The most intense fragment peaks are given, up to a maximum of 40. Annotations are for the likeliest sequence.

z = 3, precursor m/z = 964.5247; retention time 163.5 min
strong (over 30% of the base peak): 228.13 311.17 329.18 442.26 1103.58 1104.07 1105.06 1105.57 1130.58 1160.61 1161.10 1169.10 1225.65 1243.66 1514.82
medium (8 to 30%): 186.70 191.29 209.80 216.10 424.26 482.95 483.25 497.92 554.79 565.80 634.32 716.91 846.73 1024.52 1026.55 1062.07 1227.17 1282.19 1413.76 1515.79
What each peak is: 216.10 (int(NT)) | 228.13 (b2) | 311.17 (b3-H2O) | 329.18 (b3) | 424.26 (b4-H2O) | 442.26 (b4) | 634.32 (y5) | 1105.06 (y20++) | 1105.57 (y20++ isotope) | 1130.58 (y10) | 1169.10 (y21++) | 1225.65 (y22++) | 1243.66 (y11) | 1282.19 (y23++) | 1413.76 (y13) | 1514.82 (y14)
First choice: INTILQSAFFELTGIIPAEKANELMK
Estimated confidence: fairly high
PTMs: none
Bond coverage: 10 of 25
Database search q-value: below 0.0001
Neutral mass: 2890.552 Da
Stretches of unproven order: I1-N2, S7-L12, G14-I15, P17-A21, N22-K26

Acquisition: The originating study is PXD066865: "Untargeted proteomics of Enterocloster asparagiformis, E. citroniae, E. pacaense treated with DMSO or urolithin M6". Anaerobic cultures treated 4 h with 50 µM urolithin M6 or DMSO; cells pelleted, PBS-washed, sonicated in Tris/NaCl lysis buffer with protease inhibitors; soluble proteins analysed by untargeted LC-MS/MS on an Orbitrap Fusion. Recorded for this sample: material: cell lysate; treatment: vehicle (DMSO); time: 4 h. The proteins were cleaved with trypsin. MS instrument: Orbitrap Fusion.